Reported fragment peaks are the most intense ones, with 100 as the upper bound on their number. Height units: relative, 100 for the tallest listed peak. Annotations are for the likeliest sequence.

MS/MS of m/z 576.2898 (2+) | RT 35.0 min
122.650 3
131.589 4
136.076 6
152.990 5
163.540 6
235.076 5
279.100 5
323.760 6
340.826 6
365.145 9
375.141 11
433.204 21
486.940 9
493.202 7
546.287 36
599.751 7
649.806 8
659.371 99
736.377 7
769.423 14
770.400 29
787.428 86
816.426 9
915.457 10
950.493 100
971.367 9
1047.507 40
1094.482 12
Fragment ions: 433.204 y_3 +EER; 546.287 y_4 +I; 659.371 y_5 +L; 787.428 y_6 +Q; 950.493 y_7 +Y; 365.145 b_3 +NSY; 493.202 b_4 +Q; 769.423 y_6-H2O; 770.400 y_6-NH3; 136.076 imm. Y
Top candidate: NSYQLIEER
Posterior probability: 99%
Modifications: none
Formula: C49H78N14O18
Precursor error: +2.8 ppm
Intensity explained: 72%
Bond coverage: 5 of 8
Protein: Cysteine--tRNA ligase (cysS, Q932G0)
Residues: 320-328
Neutral mass: 1150.565 Da

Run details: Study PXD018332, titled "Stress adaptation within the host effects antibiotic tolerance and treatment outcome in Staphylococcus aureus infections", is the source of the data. organism=Staphylococcus aureus. Recorded for this sample: extract: insoluble protein fraction, trypsin digest. Protease for the digest: trypsin. MS used: Q Exactive.